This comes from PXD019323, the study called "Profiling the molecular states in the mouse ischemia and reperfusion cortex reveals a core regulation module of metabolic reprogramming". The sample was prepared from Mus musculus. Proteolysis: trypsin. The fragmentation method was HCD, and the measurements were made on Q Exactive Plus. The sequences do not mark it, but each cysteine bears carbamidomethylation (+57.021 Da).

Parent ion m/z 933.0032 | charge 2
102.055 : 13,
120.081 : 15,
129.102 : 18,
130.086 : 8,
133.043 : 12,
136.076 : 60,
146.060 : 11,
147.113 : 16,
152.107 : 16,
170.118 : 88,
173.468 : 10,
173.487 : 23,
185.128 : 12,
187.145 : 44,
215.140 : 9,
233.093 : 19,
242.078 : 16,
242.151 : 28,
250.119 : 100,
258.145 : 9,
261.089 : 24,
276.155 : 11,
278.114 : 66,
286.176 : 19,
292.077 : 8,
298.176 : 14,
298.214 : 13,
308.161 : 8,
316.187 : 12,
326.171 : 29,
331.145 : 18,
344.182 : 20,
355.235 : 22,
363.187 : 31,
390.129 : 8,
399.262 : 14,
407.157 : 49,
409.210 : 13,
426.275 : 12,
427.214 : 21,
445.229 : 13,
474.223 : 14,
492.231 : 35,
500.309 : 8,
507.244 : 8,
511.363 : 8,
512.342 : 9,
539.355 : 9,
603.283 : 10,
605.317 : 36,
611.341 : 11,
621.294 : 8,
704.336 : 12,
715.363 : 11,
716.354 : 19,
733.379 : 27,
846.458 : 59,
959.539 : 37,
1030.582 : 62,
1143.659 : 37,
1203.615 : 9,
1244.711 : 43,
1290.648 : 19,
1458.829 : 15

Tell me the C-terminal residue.
Lysine, K.

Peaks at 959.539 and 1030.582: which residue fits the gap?
Here the gap is 71.043, a match for alanine (A) with its residue mass of 71.037.

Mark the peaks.
y1 (147.113), y2 (276.155), y3 (363.187), y4 (492.231), y5 (605.317), y6 (733.379), y7 (846.458), y8 (959.539), y9 (1030.582), y10 (1143.659), y11 (1244.711), y12 (1458.829), b2 (278.114), b3 (407.157), b4 (621.294), y1-H2O (129.102), y1-NH3 (130.086), y2-H2O (258.145), y4-H2O (474.223), y6-H2O (715.363), y6-NH3 (716.354), b2-NH3 (261.089), b3-NH3 (390.129), b4-H2O (603.283), b5-H2O (704.336), a2 (250.119), int. LA (185.128), int. TL-CO (187.145), int. TL (215.140), int. LQ (242.151), int. TLA (286.176), int. K[hydroxyisobutyryl]T-H2O (298.176), int. LAI (298.214), int. K[hydroxyisobutyryl]T (316.187), int. EK[hydroxyisobutyryl]-H2O (326.171), int. EK[hydroxyisobutyryl] (344.182), int. ILQ (355.235), int. TLAI (399.262), int. AILQ (426.275), int. EK[hydroxyisobutyryl]T (445.229), int. K[hydroxyisobutyryl]TLA (500.309), int. YEK[hydroxyisobutyryl] (507.244), E immonium (102.055), Y immonium (136.076)

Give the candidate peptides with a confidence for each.
NYEK[hydroxyisobutyryl]TLAILQIESEK
Reliability: fairly confident

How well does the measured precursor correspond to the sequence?
theoretical_mz=932.9988; error=+4.8 ppm.